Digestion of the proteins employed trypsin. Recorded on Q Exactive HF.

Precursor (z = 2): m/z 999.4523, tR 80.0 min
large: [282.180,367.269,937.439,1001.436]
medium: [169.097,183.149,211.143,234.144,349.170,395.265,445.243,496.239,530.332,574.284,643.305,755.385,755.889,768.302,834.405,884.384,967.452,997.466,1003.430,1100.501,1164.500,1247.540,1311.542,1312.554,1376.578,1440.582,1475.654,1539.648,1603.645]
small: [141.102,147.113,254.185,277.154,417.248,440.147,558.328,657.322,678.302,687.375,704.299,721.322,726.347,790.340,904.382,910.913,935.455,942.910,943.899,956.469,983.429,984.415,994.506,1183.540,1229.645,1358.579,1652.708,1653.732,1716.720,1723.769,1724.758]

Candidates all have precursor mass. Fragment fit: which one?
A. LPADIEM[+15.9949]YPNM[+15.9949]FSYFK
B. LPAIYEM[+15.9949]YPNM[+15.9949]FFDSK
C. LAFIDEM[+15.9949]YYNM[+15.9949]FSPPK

LPAIYEM[+15.9949]YPNM[+15.9949]FFDSK, candidate B. Counting the matched b and y ions gives 5 for A, 21 for B and 2 for C.

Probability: 99%
Peak assignments:
141.102,int. PA-CO
147.113,y1
169.097,int. PA
183.149,a2
211.143,b2
234.144,y2
254.185,a3
277.154,int. IY
282.180,b3
349.170,y3
367.269,a4
395.265,b4
440.147,int. YEM[+15.9949]
445.243,int. PAIY
496.239,y4
530.332,a5
558.328,b5
574.284,int. PAIYE
643.305,y5
687.375,b6
721.322,int. PAIYEM[+15.9949]
726.347,y6-CH4SO
768.302,int. PNM[+15.9949]FFD
790.340,y6
834.405,b7
904.382,y7
910.913,y15-CH4SO^2+
937.439,y8-CH4SO
942.910,y15^2+
967.452,p-CH4SO^2+
983.429,y8-H2O
984.415,y8-NH3
997.466,b8
1001.436,y8
1100.501,y9-CH4SO
1164.500,y9
1247.540,y10-CH4SO
1311.542,y10
1312.554,y10 13C
1376.578,y11-CH4SO
1440.582,y11
1539.648,y12-CH4SO
1603.645,y12
1716.720,y13
1723.769,y14-CH4SO
1724.758,y14-CH4SO 13C